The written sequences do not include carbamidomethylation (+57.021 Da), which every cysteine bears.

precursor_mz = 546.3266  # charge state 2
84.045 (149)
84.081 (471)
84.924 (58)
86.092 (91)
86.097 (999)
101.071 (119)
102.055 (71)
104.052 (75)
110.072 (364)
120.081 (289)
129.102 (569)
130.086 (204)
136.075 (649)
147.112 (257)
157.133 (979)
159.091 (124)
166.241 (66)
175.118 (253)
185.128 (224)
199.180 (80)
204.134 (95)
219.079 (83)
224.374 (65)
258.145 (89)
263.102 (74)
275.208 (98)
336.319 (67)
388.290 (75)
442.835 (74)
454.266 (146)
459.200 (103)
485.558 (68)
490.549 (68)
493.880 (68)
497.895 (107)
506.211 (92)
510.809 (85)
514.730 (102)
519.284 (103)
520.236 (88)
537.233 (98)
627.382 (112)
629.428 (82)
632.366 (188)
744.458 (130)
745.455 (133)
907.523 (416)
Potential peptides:
* AIYDQLIKK, secure
Modifications: none | Calculated mass: 1090.6386 Da | Precursor mass error: +0.0 ppm | Share of listed intensity explained: 64% | Bonds covered: 7 of 8 | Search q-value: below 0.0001 | From protein: Transcriptional regulator (BATR1942_12430, A0ABM5M010) | Protein positions: 178-186 | Organism: Bacillus atrophaeus | Precursor neutral mass: 1090.639 Da | Residues the ladder does not order: Q5-L6
Fragment matches:
84.045 (149) "immonium Q-NH3"
84.081 (471) "immonium K-NH3"
84.924 (58) "?"
86.092 (91) "?"
86.097 (999) "immonium L/I"
101.071 (119) "immonium Q"
102.055 (71) "?"
104.052 (75) "?"
110.072 (364) "?"
120.081 (289) "?"
129.102 (569) "y1-H2O"
130.086 (204) "y1-NH3"
136.075 (649) "immonium Y"
147.112 (257) "y1"
157.133 (979) "a2"
159.091 (124) "?"
166.241 (66) "?"
175.118 (253) "?"
185.128 (224) "b2"
199.180 (80) "?"
204.134 (95) "?"
219.079 (83) "?"
224.374 (65) "?"
258.145 (89) "?"
263.102 (74) "?"
275.208 (98) "y2"
336.319 (67) "?"
388.290 (75) "y3"
442.835 (74) "?"
454.266 (146) "y7++"
459.200 (103) "?"
485.558 (68) "?"
490.549 (68) "?"
493.880 (68) "?"
497.895 (107) "?"
506.211 (92) "?"
510.809 (85) "y8++"
514.730 (102) "?"
519.284 (103) "?"
520.236 (88) "internal-IYDQ"
537.233 (98) "?"
627.382 (112) "?"
629.428 (82) "y5"
632.366 (188) "?"
744.458 (130) "y6"
745.455 (133) "?"
907.523 (416) "y7"

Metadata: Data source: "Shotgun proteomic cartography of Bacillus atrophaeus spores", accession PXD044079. The sample comes from Bacillus atrophaeus ATCC 9372. The protease used was trypsin. Which instrument? Q Exactive HF.